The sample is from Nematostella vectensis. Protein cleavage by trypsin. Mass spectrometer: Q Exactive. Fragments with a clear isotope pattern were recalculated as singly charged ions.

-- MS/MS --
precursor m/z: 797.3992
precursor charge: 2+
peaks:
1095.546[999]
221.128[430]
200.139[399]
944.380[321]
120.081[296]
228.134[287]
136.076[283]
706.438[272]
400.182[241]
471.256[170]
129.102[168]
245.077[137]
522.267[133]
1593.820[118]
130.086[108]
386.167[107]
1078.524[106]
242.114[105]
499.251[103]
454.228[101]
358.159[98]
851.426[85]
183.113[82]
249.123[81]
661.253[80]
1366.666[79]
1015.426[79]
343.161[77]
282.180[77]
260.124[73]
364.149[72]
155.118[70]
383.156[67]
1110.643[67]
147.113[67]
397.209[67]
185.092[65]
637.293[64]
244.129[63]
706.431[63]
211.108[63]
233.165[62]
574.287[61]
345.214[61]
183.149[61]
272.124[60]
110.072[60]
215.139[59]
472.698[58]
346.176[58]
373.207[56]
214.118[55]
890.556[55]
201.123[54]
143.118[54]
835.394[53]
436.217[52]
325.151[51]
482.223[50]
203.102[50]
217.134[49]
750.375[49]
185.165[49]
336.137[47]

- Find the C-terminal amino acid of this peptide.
  K, lysine.

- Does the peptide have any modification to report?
  No modification to report.

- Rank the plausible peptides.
  1. NLDGVPFTLDNFNK 0.99

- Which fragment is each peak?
  120.081  imm. F
129.102  y1-H2O
130.086  y1-NH3
147.113  y1
200.139  a2
211.108  b2-NH3
215.139  int. TL
221.128  int. FT-CO
228.134  b2
244.129  y2-NH3
249.123  int. FT
272.124  int. DGV
325.151  b3-H2O
343.161  b3
346.176  int. PFT
383.156  b4-NH3
400.182  b4
471.256  a5
482.223  b5-NH3
499.251  b5
522.267  y4
574.287  int. PFTLD
637.293  y5
750.375  y6
851.426  y7
1078.524  y9-NH3
1095.546  y9
1366.666  y12

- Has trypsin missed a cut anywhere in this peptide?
  Count: 0.

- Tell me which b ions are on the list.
  b2, b3, b4 and b5.

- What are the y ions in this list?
  y1, y4, y5, y6, y7, y9 and y12.

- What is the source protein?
  LIM zinc-binding domain-containing protein (NEMVEDRAFT_v1g110149, A7S9J0), residues 128 to 141.